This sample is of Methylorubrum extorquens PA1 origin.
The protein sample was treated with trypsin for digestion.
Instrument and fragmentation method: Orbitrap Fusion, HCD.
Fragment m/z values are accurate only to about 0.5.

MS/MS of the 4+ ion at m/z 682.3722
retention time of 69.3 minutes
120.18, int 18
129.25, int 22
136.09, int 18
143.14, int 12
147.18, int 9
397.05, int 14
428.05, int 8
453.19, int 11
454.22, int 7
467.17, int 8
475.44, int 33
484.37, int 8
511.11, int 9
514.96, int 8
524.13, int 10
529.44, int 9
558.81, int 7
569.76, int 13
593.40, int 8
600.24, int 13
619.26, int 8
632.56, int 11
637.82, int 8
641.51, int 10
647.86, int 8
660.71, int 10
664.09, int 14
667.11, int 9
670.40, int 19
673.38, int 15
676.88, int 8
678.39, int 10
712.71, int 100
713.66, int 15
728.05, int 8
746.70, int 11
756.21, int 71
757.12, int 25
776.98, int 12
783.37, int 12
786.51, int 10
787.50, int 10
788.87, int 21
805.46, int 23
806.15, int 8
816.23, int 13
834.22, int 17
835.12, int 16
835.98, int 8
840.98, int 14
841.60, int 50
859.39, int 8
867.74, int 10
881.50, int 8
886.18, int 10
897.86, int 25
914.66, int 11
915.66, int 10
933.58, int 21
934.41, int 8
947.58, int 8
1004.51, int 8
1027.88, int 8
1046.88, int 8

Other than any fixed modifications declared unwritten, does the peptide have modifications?
No.

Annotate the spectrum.
- 147.18: y1
- 600.24: y6
- 786.51: y8
- 914.66: y9
- 664.09: y13++
- 712.71: y14++
- 475.44: y14+++
- 756.21: y15++
- 805.46: y16++
- 840.98: y17++
- 834.22: b8
- 933.58: b9
- 467.17: b9++
- 524.13: b10++
- 647.86: b19+++
- 776.98: b16-H2O++
- 129.25: b2 or y1-H2O
- 897.86: y18++ or b18-H2O++
- 120.18: F immonium
- 934.41: b9 M+1

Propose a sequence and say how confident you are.
AGSFEVDKVIAVSPGLEIKDAPEGAVK
Conf.: high
Also possible: none